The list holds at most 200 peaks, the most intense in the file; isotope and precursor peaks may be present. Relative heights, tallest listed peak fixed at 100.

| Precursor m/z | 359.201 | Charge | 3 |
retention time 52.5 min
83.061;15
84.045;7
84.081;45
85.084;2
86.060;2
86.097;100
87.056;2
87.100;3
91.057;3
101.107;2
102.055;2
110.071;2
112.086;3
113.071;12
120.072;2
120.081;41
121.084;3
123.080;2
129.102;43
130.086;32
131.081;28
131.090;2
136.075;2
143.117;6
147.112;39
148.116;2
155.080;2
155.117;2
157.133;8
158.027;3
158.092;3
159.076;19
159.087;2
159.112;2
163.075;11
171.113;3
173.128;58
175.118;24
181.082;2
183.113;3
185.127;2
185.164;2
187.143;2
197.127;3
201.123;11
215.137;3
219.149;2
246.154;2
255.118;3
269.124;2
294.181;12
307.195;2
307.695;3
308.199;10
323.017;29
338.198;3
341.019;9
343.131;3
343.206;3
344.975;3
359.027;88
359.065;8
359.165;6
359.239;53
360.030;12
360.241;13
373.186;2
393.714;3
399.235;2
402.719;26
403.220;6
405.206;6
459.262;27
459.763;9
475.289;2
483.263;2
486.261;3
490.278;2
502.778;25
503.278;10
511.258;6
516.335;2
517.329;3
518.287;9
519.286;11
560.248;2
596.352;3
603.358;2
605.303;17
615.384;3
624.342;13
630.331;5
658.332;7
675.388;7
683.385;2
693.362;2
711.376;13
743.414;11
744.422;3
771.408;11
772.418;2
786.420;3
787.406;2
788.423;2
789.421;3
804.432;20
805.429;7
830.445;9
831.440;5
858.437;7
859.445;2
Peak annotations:
y1 147.112
y2 294.181
y3^2 183.113
y5 519.286
y6 675.388
y6^2 338.198
y7 804.432
y7^2 402.719
y8^2 459.262
y9^2 502.778
b2 159.076
b7 711.376
y1-H2O 129.102
y1-NH3 130.086
y7-H2O 786.420
y7-NH3 787.406
y7-H2O^2 393.714
b7-H2O 693.362
a2 131.081
a7 683.385
internal PG 155.080
internal SI-CO 173.128
internal SI 201.123
internal PGAF 373.186
internal IER 399.235
imm. E-H2O 84.045
imm. K-NH3 84.081
imm. L/I 86.097
imm. K 101.107
imm. E 102.055
imm. R-NH3 112.086
imm. F 120.081
imm. K-NH3 iso1 85.084
imm. L/I iso1 87.100
imm. F iso1 121.084
y1-NH3 iso1 131.090
y1 iso1 148.116
y7^2 iso1 403.220
y8^2 iso1 459.763
y9^2 iso1 503.278
y7 iso1 805.429
Peptide call: ASIERPGAFK
Confidence in the match: confident
Matched intensity: 55% | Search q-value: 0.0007 | Taxon: Saccharomyces cerevisiae | Termini: one end was not made by the enzyme | Residues the ladder does not order: P6-G7

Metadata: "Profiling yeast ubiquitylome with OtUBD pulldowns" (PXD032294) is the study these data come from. Species: Saccharomyces cerevisiae. Digestion: trypsin. Instrument = Q Exactive.